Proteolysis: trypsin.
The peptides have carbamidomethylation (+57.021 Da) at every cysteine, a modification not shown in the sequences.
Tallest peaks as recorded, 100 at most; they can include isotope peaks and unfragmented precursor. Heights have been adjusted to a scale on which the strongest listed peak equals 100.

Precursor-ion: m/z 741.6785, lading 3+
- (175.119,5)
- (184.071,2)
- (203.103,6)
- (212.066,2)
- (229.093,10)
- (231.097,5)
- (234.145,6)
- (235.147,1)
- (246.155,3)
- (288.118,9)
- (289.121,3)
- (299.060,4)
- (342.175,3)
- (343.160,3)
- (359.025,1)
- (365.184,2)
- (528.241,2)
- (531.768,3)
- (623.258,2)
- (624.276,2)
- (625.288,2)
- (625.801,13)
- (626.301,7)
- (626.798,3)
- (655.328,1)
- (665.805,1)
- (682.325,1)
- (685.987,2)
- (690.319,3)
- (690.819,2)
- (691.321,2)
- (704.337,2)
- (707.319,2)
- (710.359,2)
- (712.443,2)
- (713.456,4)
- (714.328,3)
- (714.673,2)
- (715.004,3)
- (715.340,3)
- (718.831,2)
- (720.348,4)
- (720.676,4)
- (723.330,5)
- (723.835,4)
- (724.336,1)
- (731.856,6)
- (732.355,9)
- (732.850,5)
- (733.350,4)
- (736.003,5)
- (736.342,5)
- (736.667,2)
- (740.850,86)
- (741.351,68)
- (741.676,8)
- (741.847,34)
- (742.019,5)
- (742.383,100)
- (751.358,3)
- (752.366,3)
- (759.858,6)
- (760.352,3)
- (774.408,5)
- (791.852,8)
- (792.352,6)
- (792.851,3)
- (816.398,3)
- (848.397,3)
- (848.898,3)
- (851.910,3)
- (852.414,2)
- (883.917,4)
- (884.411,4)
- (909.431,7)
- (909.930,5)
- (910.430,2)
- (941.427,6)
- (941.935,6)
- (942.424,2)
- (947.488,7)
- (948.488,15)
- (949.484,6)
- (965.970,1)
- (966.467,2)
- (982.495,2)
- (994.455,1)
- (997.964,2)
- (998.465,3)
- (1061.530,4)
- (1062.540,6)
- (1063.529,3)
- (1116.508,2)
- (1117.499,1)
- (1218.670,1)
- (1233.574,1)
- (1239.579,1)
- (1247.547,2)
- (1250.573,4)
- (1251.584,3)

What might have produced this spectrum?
{"NNLDAIHDTVHEM[+15.9949]ARDEAR": 0.99}

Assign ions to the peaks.
| m/z | ion |
|---|---|
| 175.119 | y1 |
| 212.066 | b2-NH3 |
| 229.093 | b2 |
| 246.155 | y2 |
| 342.175 | b3 |
| 343.160 | int(NLD) |
| 528.241 | b5 |
| 665.805 | y11^2+ |
| 691.321 | y12-CH4SO^2+ |
| 714.328 | y12-H2O^2+ |
| 720.348 | parent-CH4SO^3+ |
| 720.676 | parent-CH4SO^3+ M+1 |
| 723.330 | y12^2+ |
| 723.835 | y12^2+ M+1 |
| 724.336 | y12^2+ M+2 |
| 736.003 | parent-NH3^3+ |
| 736.342 | parent-NH3^3+ M+1 |
| 741.676 | parent^3+ |
| 759.858 | y13-CH4SO^2+ |
| 791.852 | y13^2+ |
| 792.352 | y13^2+ M+1 |
| 792.851 | y13^2+ M+2 |
| 816.398 | y14-CH4SO^2+ |
| 848.397 | y14^2+ |
| 848.898 | y14^2+ M+1 |
| 851.910 | y15-CH4SO^2+ |
| 852.414 | y15-CH4SO^2+ M+1 |
| 883.917 | y15^2+ |
| 884.411 | y15^2+ M+1 |
| 909.431 | y16-CH4SO^2+ |
| 909.930 | y16-CH4SO^2+ M+1 |
| 910.430 | y16-CH4SO^2+ M+2 |
| 941.427 | y16^2+ |
| 941.935 | y16^2+ M+1 |
| 965.970 | y17-CH4SO^2+ |
| 966.467 | a9 |
| 994.455 | b9 |
| 997.964 | y17^2+ |
| 998.465 | y17^2+ M+1 |

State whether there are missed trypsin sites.
1 left uncut: after R15.

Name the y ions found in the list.
y1, y2, y11, y12, y13, y14, y15, y16 and y17.

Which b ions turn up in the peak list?
b2, b3, b5 and b9.

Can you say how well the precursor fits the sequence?
Calculated m/z 741.6784 implies an error of +0.1 ppm.